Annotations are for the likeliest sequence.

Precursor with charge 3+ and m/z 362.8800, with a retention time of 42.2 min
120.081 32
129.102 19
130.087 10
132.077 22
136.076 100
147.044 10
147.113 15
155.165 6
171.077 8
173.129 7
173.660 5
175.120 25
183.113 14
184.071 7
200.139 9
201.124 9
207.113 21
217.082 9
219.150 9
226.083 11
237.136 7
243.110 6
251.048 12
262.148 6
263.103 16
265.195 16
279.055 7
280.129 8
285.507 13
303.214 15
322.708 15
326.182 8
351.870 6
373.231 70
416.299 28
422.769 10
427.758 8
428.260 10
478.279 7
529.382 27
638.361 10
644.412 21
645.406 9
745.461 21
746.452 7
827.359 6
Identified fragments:
175.120 y1 +R
303.214 y2 +K
416.299 y3 +L
529.382 y4 +L
265.195 y4++
644.412 y5 +D
322.708 y5++
745.461 y6 +T
373.231 y6++
422.769 y7++ +V
243.110 b2 +NQ
200.139 y3-NH3++
478.279 y8-NH3++
226.083 b2-NH3
Interpretation: NQVTDLLKR, 0.99
Elemental formula: C46H83N15O15
Calculated monoisotopic mass: 1085.6193 Da
Matched intensity: 39%
Backbone bonds with an ion: 7 of 8

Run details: Digestion enzyme: trypsin. Acquired on Q Exactive HF.